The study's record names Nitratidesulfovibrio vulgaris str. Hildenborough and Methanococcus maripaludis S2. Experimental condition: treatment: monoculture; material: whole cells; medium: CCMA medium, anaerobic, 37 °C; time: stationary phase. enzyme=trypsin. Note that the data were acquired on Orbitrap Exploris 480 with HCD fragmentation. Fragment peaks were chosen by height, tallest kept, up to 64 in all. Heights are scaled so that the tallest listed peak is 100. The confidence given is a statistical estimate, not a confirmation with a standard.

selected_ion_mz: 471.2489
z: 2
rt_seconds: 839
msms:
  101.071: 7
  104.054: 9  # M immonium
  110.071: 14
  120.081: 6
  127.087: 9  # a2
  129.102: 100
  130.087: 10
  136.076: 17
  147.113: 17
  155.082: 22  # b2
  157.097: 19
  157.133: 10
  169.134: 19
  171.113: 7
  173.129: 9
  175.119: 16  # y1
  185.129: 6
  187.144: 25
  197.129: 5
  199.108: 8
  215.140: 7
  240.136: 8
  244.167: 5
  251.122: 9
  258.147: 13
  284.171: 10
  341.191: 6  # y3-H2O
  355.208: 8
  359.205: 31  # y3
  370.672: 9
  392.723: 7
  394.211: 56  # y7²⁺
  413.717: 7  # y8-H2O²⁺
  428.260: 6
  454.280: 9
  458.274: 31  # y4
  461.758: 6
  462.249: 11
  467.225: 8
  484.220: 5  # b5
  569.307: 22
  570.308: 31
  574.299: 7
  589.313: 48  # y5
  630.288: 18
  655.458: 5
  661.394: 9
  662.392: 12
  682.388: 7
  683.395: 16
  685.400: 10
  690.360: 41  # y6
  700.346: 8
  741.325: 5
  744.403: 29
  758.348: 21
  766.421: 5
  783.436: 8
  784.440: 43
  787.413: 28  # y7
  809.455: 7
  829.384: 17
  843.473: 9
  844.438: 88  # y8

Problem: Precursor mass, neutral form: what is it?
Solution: Neutral mass: 940.483 Da; formula: (m/z − 1.00728) × 2.

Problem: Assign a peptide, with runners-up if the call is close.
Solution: PGPTMVPSR
Posterior probability: 99%

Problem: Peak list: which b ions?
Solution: b2 and b5.

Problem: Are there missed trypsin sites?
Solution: The peptide contains none.